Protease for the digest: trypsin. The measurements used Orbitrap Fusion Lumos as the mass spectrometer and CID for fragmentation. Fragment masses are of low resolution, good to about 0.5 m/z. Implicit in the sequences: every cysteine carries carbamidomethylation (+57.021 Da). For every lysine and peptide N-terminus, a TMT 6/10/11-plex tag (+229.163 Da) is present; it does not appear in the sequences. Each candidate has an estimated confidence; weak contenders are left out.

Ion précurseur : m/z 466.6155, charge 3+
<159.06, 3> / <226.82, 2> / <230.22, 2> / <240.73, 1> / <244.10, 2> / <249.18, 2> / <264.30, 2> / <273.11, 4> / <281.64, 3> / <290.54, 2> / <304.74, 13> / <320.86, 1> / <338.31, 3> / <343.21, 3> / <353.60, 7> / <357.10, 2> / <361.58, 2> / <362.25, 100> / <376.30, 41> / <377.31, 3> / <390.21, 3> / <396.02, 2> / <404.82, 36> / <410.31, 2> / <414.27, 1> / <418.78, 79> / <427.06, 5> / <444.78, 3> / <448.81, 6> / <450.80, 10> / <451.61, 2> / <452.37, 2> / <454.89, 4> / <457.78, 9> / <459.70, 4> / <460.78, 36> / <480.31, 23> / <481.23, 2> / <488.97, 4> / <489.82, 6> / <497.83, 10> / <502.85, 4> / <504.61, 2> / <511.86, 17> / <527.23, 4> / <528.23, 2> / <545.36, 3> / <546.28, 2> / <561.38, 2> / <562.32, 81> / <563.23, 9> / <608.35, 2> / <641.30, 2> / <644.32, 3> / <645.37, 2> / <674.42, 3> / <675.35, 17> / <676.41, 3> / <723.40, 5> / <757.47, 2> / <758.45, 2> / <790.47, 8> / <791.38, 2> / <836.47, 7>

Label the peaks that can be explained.
y1 +K at 376.30 | y2 +W at 562.32 | y2++ at 281.64 | y3 +L at 675.35 | y4 +D at 790.47 | y5++ +Q at 459.70 | b1 +L at 343.21 | b2 +H at 480.31 | b3++ +Q at 304.74 | b4 +D at 723.40 | b4++ at 362.25 | b5 +L at 836.47 | b5++ at 418.78 | b6++ +W at 511.86 | y2-NH3 at 545.36 | y5-H2O++ at 450.80 | parent-H2O+++ at 460.78 | imm W at 159.06 | y1 iso1 at 377.31 | b2 iso1 at 481.23 | y2 iso1 at 563.23 | y3 iso1 at 676.41 | y4 iso1 at 791.38

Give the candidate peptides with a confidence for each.
LHQDLWK [very strong]

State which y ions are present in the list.
y1, y2, y3, y4 and y5.

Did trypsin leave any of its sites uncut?
Zero.